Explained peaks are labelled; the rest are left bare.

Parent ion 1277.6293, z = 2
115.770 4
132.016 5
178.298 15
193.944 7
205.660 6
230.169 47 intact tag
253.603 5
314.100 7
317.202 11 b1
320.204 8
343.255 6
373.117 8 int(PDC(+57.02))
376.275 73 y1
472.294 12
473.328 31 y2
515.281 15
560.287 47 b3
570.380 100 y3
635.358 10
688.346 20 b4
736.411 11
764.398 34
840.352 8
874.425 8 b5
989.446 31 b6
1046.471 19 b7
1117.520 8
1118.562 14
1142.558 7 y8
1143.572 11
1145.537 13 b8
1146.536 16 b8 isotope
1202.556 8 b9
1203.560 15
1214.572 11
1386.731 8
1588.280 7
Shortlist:
* (+229.16)-SQDQWDGVGPLPDC(+57.02)AEPPK(+229.16) (0.99)
Modified residues: a TMT 6/10/11-plex tag on the N-terminus, carbamidomethylation on C14 and a TMT 6/10/11-plex tag on K19
Elemental formula: C106[13C]8H174N26[15N]2O36S
Matched intensity: 66%
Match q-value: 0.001
Order not fixed by the main ion series: Q2-D3, P10-L11, P12-E16

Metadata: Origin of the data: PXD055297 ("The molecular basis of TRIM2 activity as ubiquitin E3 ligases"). Species listed for the study: Homo sapiens and Mus musculus. Experimental condition: method: TMT isobaric labelling, high pH reversed-phase fractionation, nanoLC-MS/MS DDA; fraction: fraction 7. Proteolysis: trypsin. The fragments were produced by HCD.